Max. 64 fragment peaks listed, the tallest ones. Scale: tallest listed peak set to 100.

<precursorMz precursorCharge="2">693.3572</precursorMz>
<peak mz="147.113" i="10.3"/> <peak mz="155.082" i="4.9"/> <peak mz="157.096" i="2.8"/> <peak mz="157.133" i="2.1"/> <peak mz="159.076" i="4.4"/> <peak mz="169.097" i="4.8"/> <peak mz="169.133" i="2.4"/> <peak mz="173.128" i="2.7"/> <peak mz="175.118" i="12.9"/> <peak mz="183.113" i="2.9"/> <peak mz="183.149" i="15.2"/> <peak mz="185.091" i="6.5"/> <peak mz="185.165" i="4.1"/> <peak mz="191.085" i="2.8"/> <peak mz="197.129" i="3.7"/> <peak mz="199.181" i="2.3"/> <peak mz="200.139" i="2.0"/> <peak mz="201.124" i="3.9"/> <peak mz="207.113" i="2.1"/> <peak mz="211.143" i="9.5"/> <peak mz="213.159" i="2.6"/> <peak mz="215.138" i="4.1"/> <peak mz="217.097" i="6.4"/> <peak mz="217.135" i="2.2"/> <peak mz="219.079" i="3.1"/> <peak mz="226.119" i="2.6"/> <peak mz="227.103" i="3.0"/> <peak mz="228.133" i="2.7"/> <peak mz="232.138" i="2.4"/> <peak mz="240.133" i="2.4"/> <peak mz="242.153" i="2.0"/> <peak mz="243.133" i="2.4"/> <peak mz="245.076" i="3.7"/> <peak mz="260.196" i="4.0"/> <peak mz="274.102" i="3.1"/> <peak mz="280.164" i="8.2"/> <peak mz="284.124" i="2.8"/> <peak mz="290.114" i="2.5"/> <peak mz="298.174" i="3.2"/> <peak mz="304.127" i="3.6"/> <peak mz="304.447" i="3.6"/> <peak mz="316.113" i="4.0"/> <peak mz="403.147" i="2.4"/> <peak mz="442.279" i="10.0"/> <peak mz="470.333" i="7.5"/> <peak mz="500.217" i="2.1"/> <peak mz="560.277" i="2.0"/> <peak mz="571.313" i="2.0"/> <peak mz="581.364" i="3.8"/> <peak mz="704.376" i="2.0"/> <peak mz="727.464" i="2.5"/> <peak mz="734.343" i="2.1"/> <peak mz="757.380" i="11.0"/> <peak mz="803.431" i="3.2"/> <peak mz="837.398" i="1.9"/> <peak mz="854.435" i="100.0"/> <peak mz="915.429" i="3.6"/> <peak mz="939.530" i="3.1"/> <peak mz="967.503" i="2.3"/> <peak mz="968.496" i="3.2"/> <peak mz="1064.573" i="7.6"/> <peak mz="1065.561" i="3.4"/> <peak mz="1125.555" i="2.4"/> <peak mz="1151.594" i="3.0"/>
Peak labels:
175.118	y1
232.138	y2
442.279	y4
571.313	y5
757.380	y7
854.435	y8
967.503	y9
1064.573	y10
1151.594	y11
837.398	y8-NH3
217.097	b2-H2O
304.127	b3-H2O
207.113	a2
155.082	int PG
157.096	int SP-CO
183.149	int PL-CO
185.091	int SP
211.143	int PL
227.103	int EP
280.164	int SPL-H2O
284.124	int PGE
298.174	int SPL
316.113	int GEE
Interpretation: FSSPLPGEEPIGR - 0.99
Calculated mass: 1384.6987 Da; Precursor error: +0.8 ppm; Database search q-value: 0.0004; From protein: E3 ubiquitin-protein ligase TRIP12 (TRIP12, Q14669); Precursor neutral mass: 1384.700 Da; Cleavage: one end was not made by the enzyme

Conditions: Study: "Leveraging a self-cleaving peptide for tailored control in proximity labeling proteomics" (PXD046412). This one is from Homo sapiens. The study tests a T2A self-cleaving peptide and a non-cleavable mutant as matched controls for TurboID proximity labeling, so that the protein of interest is present in both experimental and control setups. It is applied to find interactors of the glucocorticoid receptor and the SARS-CoV-2 nucleocapsid and NSP7 proteins in doxycycline-inducible human cells. Conditions of this sample: material: cells; extract: streptavidin pull-down of biotinylated proteins. The enzyme used for digestion was trypsin. Tandem mass spectra were obtained on Q Exactive HF. These are deconvoluted peaks, so an ion of higher charge, the precursor included, can appear at its 1+ m/z.